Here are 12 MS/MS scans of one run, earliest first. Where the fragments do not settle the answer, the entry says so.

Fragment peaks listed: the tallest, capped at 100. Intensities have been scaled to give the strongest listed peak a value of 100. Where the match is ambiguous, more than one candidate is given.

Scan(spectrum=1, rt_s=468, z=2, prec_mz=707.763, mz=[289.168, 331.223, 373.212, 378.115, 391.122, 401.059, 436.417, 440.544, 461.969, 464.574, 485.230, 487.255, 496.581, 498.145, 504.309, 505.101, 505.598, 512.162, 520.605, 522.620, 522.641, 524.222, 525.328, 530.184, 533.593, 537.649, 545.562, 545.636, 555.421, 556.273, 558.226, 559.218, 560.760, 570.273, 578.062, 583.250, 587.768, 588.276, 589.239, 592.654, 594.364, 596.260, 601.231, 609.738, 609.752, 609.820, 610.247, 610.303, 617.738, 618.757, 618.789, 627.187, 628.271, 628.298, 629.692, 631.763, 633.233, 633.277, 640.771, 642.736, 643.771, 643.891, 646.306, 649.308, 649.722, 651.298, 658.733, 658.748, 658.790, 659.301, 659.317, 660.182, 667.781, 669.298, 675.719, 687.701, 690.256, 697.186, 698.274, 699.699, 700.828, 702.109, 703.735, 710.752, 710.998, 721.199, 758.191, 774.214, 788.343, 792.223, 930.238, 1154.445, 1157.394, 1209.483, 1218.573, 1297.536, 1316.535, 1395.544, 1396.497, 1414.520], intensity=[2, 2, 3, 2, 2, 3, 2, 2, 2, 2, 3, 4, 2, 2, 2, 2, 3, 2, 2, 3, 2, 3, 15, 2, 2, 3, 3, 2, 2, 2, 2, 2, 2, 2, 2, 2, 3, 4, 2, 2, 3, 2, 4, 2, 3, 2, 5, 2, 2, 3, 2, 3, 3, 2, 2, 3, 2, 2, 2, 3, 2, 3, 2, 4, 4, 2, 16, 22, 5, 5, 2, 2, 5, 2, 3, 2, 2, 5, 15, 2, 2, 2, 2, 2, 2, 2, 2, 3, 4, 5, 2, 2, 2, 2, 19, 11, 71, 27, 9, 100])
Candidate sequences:
1. HDSS(ph)DTS(ph)PPRR, long shot, 20%
2. HDS(ph)SDTS(ph)PPRR, long shot, 20%
3. HDS(ph)S(ph)DTSPPRR, long shot, 5%
The doubt is over which residue is modified.
Identified fragments for the first candidate: 331.223 is y2 | 525.328 is y4 | 792.223 is b7-H3PO4 | 1414.520 is prec

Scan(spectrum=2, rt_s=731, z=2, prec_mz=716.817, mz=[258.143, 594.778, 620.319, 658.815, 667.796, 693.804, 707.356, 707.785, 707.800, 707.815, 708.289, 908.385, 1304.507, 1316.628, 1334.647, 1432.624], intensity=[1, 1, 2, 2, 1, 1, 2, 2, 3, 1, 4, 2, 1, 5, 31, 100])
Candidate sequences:
1. KAES(ph)TESIGSSEK, likely, 65%
2. KAEST(ph)ESIGSSEK, long shot, 25%
The doubt is over which residue is modified.
Identified fragments for the first candidate: 258.143 is y2-H2O | 594.778 is b12-H3PO4(2+) | 620.319 is y6 | 707.356 is y7 | 707.815 is prec-H2O(2+) | 708.289 is prec-NH3(2+) | 908.385 is b8-H2O | 1304.507 is y12 | 1432.624 is prec

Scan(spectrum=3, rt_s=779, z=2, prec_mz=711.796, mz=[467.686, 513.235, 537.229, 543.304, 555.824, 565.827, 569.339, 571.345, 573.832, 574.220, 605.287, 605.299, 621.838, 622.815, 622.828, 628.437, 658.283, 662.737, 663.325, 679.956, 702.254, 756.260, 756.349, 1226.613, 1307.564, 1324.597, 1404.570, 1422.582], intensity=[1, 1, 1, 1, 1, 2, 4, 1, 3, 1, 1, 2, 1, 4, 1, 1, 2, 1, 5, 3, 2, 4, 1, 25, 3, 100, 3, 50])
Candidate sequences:
1. DREPHGYS(ph)PER, toss-up, 55%
2. DREPHGY(ph)SPER, long shot, 5%
The doubt is over which residue is modified.
Identified fragments for the first candidate: 605.287 is y10-H3PO4(2+) | 1307.564 is y10 | 1422.582 is prec

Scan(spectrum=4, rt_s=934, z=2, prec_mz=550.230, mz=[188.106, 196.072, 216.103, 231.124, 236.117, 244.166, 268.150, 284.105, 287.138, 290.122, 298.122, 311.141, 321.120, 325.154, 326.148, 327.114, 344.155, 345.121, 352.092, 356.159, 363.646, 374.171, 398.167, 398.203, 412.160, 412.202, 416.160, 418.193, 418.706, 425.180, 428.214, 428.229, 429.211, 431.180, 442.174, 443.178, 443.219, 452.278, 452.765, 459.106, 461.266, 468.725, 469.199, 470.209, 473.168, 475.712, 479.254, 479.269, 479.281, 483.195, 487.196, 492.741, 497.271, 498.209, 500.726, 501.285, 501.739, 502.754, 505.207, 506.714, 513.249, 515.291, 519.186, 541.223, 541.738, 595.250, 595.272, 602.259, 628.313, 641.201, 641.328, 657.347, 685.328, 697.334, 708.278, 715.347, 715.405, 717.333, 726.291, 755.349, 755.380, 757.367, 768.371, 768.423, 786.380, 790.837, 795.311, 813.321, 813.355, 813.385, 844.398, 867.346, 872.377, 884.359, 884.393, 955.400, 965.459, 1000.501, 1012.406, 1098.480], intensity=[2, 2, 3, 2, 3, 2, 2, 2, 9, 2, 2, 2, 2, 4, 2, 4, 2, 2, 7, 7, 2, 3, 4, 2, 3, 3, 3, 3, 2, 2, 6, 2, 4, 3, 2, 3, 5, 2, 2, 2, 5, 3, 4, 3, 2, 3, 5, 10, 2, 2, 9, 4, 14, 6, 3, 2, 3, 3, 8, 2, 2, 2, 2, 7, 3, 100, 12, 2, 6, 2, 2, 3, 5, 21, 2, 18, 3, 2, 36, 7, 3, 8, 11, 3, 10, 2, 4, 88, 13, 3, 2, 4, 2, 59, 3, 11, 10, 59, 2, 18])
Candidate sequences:
1. SGAASMPSS(ph)PK, likely, 80%
2. SGAASMPS(ph)SPK, long shot, 20%
The doubt is over which residue is modified.
Identified fragments for the first candidate: 188.106 is a3 | 244.166 is y2 | 287.138 is b4 | 298.122 is y5(2+) | 352.092 is internal PSS(ph) | 356.159 is b5-H2O | 363.646 is y6(2+) | 374.171 is b5 | 398.167 is y7-H2O(2+) | 429.211 is y9-H3PO4(2+) | 469.199 is y9-H2O(2+) | 487.196 is b6-H2O | 497.271 is y5-H3PO4 | 505.207 is b6 | 506.714 is y10(2+) | 541.223 is prec-H2O(2+) | 595.250 is y5 | 602.259 is b7 | 628.313 is y6-H3PO4 | 708.278 is y6-H2O | 715.347 is y7-H3PO4 | 726.291 is y6 | 786.380 is y8-H3PO4 | 795.311 is y7-H2O | 813.321 is y7 | 867.346 is y8-NH3 | 884.359 is y8 | 955.400 is y9 | 1012.406 is y10

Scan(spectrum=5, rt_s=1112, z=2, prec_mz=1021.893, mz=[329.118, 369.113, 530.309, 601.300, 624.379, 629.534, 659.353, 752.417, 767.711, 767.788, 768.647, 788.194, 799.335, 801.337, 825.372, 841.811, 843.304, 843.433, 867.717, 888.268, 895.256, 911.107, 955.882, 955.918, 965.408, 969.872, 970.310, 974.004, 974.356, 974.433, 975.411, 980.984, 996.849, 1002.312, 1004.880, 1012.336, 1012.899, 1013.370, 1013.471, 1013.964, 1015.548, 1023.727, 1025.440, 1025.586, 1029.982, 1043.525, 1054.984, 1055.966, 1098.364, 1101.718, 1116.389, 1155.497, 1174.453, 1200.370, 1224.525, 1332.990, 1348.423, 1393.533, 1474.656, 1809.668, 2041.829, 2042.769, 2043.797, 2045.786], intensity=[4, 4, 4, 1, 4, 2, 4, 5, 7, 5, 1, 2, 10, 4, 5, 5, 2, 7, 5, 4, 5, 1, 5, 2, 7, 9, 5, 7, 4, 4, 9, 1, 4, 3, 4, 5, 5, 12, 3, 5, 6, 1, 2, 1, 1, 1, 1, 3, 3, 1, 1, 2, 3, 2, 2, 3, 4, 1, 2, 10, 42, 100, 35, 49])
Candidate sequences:
1. ESDS(ph)AEGDEAESPEQQVR, toss-up, 45%
2. ES(ph)DSAEGDEAESPEQQVR, long shot, 10%
The doubt is over which residue is modified.
Identified fragments for the first candidate: 530.309 is y4 | 659.353 is y5 | 843.433 is y7 | 1012.899 is prec-H2O(2+) | 1043.525 is y9 | 1200.370 is b11

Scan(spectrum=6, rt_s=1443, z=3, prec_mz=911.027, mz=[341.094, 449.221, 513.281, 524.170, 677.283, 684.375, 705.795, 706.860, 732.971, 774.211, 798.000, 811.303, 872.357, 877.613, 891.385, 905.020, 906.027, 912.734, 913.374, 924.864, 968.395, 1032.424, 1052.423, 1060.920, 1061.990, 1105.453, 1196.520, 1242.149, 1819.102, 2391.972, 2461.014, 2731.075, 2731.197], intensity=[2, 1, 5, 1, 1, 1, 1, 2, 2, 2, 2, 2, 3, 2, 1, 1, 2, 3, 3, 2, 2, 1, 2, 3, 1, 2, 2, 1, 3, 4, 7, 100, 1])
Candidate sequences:
1. ATS(ph)PSSSVSGDFDDGHHSVST(ph)PGPSR, long shot, 20%
2. ATS(ph)PSSSVSGDFDDGHHS(ph)VSTPGPSR, long shot, 10%
3. ATS(ph)PSSSVSGDFDDGHHSVS(ph)TPGPSR, long shot, 10%
The doubt is over which residue is modified.
Identified fragments for the first candidate: 513.281 is y5 | 524.170 is b5 | 798.000 is y23(3+) | 905.020 is prec-H2O(3+) | 1052.423 is y20-NH3(2+) | 1060.920 is y20(2+) | 2391.972 is y23 | 2461.014 is y24-H3PO4 | 2731.075 is prec

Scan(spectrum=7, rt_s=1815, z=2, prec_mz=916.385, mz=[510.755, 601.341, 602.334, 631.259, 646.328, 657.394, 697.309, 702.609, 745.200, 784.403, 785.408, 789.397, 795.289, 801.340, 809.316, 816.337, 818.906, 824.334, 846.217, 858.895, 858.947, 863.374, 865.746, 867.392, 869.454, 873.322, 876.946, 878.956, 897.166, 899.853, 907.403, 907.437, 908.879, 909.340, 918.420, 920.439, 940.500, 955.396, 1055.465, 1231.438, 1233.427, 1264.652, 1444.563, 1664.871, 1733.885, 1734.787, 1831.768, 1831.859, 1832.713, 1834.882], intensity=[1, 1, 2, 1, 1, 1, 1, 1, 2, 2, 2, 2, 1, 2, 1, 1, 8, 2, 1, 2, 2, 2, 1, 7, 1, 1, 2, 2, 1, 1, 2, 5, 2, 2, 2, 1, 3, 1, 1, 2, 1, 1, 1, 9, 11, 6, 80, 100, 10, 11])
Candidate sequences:
1. RATGDGS(ph)S(ph)PELPSLER, toss-up, 40%
2. RAT(ph)GDGSS(ph)PELPSLER, long shot, 15%
The doubt is over which residue is modified.
Identified fragments for the first candidate: 601.341 is y5 | 867.392 is prec-H3PO4(2+) | 940.500 is y8 | 1231.438 is b11 | 1831.768 is prec

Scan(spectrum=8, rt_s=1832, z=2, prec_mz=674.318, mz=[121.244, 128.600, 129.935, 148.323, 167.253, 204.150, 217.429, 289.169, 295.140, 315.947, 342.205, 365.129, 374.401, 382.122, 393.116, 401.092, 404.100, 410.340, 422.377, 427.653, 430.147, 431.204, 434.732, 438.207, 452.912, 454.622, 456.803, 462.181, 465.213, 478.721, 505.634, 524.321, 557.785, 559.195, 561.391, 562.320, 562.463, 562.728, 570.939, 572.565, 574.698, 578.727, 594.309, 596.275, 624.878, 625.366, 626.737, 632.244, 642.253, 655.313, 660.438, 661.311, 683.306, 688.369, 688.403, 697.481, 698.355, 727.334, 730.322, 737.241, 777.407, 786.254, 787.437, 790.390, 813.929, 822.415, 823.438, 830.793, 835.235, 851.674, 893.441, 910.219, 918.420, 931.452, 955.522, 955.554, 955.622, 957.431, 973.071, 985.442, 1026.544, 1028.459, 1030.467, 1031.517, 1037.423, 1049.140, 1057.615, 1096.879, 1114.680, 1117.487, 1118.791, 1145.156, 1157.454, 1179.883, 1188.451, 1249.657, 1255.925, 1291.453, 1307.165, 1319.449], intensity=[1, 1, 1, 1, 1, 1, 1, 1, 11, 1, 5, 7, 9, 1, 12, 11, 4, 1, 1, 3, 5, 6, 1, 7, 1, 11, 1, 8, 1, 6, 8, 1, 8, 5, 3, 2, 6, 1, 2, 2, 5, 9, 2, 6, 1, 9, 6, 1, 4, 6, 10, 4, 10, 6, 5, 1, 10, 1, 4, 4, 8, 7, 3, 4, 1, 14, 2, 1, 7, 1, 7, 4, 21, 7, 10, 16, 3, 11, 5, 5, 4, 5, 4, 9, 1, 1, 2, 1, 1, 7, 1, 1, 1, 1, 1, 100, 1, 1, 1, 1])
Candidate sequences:
1. GS(ph)PAPAVLAEEAR, very likely, 90%
Identified fragments: 295.140 is b4-H3PO4 | 393.116 is b4 | 642.253 is b7-H2O | 688.369 is y6 | 787.437 is y7 | 955.522 is y9 | 1026.544 is y10

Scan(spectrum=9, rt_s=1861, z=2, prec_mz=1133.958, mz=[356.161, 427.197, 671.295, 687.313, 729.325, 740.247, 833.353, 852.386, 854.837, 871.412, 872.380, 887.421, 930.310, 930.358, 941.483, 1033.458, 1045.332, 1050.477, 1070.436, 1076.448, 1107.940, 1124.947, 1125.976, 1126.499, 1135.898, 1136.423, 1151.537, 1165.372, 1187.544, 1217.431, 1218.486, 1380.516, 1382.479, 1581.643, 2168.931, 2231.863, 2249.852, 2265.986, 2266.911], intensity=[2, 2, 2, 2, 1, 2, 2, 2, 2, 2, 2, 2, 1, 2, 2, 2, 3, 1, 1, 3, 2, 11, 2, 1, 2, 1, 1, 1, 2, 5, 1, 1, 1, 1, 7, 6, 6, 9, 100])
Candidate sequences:
1. QPFADQSLYTADS(ph)ENEEDK, very likely, 90%
Identified fragments: 356.161 is b3-NH3 | 427.197 is b4-NH3 | 687.313 is b6 | 854.837 is y14(2+) | 887.421 is b8 | 930.310 is y7 | 1033.458 is b9-NH3 | 1045.332 is y8 | 1050.477 is b9 | 1124.947 is prec-H2O(2+) | 1151.537 is b10 | 1217.431 is y10 | 2266.911 is prec

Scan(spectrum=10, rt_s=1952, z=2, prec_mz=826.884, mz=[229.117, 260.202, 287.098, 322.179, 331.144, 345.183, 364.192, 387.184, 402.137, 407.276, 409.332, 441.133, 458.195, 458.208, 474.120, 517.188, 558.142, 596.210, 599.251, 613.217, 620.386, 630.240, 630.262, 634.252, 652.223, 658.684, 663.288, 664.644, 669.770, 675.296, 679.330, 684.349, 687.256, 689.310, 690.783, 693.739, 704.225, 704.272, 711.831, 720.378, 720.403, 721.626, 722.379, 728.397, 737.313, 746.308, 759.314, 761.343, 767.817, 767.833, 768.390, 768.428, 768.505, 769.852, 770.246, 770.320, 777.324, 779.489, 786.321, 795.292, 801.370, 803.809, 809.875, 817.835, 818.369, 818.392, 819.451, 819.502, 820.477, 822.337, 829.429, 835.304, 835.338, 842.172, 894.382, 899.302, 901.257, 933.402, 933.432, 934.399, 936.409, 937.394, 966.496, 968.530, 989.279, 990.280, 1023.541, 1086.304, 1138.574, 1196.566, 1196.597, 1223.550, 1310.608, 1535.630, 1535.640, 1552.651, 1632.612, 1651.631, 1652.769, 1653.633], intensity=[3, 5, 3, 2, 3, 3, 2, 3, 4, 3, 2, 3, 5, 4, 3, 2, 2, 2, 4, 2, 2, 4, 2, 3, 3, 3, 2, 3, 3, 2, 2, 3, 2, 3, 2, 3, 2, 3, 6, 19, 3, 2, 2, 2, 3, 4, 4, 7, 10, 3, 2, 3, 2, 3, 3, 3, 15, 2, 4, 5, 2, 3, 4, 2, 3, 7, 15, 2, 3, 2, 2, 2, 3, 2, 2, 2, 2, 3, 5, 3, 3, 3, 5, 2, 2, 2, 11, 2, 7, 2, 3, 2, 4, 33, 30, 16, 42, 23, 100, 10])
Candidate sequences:
1. IDNDGDGFVTTEELK, near certain, 99%
Identified fragments: 229.117 is b2 | 260.202 is y2 | 458.195 is b4 | 613.217 is b6-NH3 | 630.240 is b6 | 687.256 is b7 | 720.378 is y6 | 761.343 is y14-H2O(2+) | 818.369 is prec-NH3(2+) | 819.451 is y7 | 933.402 is b9 | 934.399 is b9 isotope | 966.496 is y8 | 1023.541 is y9 | 1138.574 is y10 | 1310.608 is y12 | 1652.769 is prec

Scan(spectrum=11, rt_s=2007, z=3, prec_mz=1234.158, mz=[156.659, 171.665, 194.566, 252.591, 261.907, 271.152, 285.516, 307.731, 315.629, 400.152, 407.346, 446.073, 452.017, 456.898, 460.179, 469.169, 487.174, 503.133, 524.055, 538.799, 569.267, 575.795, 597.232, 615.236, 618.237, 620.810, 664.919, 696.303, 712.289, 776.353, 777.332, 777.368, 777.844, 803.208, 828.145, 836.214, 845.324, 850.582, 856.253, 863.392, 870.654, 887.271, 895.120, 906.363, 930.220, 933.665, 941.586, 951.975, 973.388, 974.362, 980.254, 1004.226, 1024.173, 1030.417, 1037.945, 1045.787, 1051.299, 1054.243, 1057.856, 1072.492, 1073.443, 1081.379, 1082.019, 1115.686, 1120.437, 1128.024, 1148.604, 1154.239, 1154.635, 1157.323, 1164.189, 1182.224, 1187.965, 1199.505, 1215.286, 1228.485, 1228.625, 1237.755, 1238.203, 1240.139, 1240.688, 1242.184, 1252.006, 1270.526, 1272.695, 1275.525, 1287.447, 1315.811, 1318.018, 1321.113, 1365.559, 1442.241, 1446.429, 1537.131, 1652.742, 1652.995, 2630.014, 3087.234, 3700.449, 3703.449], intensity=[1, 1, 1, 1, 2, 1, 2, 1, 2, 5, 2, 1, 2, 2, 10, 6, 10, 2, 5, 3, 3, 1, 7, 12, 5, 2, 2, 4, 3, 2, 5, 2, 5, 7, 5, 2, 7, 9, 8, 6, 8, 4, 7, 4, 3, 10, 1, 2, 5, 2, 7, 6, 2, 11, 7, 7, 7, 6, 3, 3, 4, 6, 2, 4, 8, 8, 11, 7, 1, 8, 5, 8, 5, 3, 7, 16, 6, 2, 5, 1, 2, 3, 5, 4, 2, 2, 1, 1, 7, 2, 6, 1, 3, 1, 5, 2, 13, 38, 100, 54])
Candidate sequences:
1. (pyro)-QGSGSSQPMEVQEGYGFGSGDDPYSS(ph)AEPHVS(ph)GVK, long shot, 25%
2. (pyro)-QGSGSSQPMEVQEGYGFGSGDDPY(ph)SSAEPHVS(ph)GVK, long shot, 10%
3. (pyro)-QGSGSSQPMEVQEGY(ph)GFGSGDDPYSSAEPHVS(ph)GVK, long shot, 10%
4. (pyro)-QGSGSSQPMEVQEGYGFGSGDDPYS(ph)SAEPHVS(ph)GVK, long shot, 5%
The doubt is over which residue is modified.
Identified fragments for the first candidate: 400.152 is b5 | 469.169 is b6-H2O | 487.174 is b6 | 569.267 is y5 | 597.232 is b7-H2O | 615.236 is b7 | 712.289 is b8 | 1072.492 is y10-H3PO4 | 1199.505 is b12 | 1228.485 is prec-NH3(3+) | 2630.014 is y24 | 3700.449 is prec

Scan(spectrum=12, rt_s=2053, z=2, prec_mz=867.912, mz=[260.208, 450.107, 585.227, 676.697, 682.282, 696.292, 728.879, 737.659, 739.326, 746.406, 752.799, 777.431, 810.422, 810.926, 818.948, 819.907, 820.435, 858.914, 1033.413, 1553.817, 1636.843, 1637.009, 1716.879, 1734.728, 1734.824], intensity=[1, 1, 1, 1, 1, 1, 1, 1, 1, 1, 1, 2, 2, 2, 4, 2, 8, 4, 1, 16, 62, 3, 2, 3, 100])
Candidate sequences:
1. T(ph)PPRWAEDQNSLLK, toss-up, 60%
Identified fragments: 728.879 is y12(2+) | 858.914 is prec-H2O(2+) | 1033.413 is b8 | 1553.817 is y13 | 1734.824 is prec

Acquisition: The sample was sourced from Homo sapiens. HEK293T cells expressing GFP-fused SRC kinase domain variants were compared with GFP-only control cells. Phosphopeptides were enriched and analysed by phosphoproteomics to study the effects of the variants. The sample: strain: HEK293T; material: cell lysate; extract: TiO2 phosphopeptide enrichment. The proteins underwent trypsin digestion.